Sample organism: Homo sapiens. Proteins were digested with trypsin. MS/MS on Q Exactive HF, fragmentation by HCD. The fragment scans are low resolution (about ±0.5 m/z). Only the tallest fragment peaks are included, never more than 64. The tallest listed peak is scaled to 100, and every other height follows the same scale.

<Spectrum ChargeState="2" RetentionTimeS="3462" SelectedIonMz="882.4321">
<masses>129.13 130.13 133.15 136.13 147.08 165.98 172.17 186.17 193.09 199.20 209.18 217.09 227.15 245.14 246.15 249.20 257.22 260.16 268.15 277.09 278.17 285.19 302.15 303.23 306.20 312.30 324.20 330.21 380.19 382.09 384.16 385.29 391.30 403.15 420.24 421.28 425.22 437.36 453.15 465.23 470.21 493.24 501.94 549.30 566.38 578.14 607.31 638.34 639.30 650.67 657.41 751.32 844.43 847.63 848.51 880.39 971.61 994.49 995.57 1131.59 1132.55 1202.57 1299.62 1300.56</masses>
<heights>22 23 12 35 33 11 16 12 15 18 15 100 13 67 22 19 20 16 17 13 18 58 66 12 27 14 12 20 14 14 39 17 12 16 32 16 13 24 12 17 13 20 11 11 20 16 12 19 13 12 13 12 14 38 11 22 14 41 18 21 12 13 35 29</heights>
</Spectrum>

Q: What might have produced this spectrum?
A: MLGYPAHFGQLEC[Carbamidomethyl]LK (0.99)

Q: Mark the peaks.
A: 217.09 [a2] | 245.14 [b2] | 302.15 [b3] | 994.49 [y8] | 847.63 [y7] | 1299.62 [y11] | 136.13 [immonium Y] | 147.08 [y1] | 420.24 [y3] | 1300.56 [y11 iso1] | 130.13 [y1-NH3] | 129.13 [y1-H2O] | 1131.59 [y9] | 566.38 [y9++] | 995.57 [y8 iso1] | 465.23 [b4] | 260.16 [y2] | 227.15 [b2-H2O] | 1202.57 [y10] | 1132.55 [y9 iso1] | 549.30 [y4] | 848.51 [y7 iso1]

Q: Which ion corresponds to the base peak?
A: mz=217.09; ion=a2; description=the first 2 residues (ML), charge 1+, minus CO

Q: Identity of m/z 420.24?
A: At m/z 420.24 the ion is y3, which denotes the last 3 residues (CLK), charge 1+.

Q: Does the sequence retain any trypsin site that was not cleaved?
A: Zero missed sites.